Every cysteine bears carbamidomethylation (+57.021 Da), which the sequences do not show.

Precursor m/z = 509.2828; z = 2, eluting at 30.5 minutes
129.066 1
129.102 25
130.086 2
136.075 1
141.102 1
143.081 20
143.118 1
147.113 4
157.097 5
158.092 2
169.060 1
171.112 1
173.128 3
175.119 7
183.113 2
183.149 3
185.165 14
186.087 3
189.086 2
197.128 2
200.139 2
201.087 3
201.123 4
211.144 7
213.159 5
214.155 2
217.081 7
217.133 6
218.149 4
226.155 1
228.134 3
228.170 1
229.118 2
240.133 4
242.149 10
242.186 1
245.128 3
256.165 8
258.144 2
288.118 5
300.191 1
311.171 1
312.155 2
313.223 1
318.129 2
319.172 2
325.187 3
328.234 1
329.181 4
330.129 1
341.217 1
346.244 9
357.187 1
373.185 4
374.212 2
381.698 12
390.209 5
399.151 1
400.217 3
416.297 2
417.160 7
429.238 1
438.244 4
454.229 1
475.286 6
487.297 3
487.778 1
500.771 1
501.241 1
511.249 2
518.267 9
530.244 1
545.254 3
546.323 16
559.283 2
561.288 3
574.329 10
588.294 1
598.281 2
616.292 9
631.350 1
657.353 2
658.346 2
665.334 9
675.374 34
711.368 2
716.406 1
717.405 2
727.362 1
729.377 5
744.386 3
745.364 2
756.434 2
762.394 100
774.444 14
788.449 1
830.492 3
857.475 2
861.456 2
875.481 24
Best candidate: [+43.0058]-VISEAEKAK 0.99
Mods: carbamylation on the N-terminus
Precursor mass error: +0.8 ppm
Bonds covered: 7 of 8
From protein: 3-hydroxyisobutyryl-CoA hydrolase, mitochondrial (HIBCH, Q6NVY1)
Location: 102-110
Labelled peaks:
| m/z | ion |
|---|---|
| 129.102 | y1-18 |
| 130.086 | y1-17 |
| 143.081 | b1 |
| 147.113 | y1 |
| 189.086 | internal SE-28 |
| 200.139 | y2-18 |
| 201.087 | internal EA |
| 201.123 | y2-17 |
| 217.081 | internal SE |
| 218.149 | y2 |
| 228.170 | a2 |
| 240.133 | internal EK-18 |
| 256.165 | b2 |
| 258.144 | internal EK |
| 288.118 | internal SEA |
| 325.187 | b3-18 |
| 328.234 | y3-18 |
| 329.181 | y6-18^2 |
| 330.129 | internal EAE |
| 346.244 | y3 |
| 373.185 | y7-17^2 |
| 381.698 | y7^2 |
| 400.217 | internal AEKA |
| 417.160 | internal SEAE |
| 429.238 | y8-18^2 |
| 438.244 | y8^2 |
| 454.229 | b4-18 |
| 475.286 | y4 |
| 500.771 | precursor-17^2 |
| 546.323 | y5 |
| 657.353 | y6-18 |
| 658.346 | y6-17 |
| 744.386 | y7-18 |
| 745.364 | y7-17 |
| 762.394 | y7 |
| 857.475 | y8-18 |
| 875.481 | y8 |

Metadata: The sample under study is from Homo sapiens. Experimental condition: clinical group: histologically normal; time: fetal; material: testis; extract: basic reversed-phase peptide fractionation; method: basic reversed-phase fractionation, LTQ Orbitrap Elite; fraction: 06. The proteins were cleaved with trypsin. Fragmented by HCD.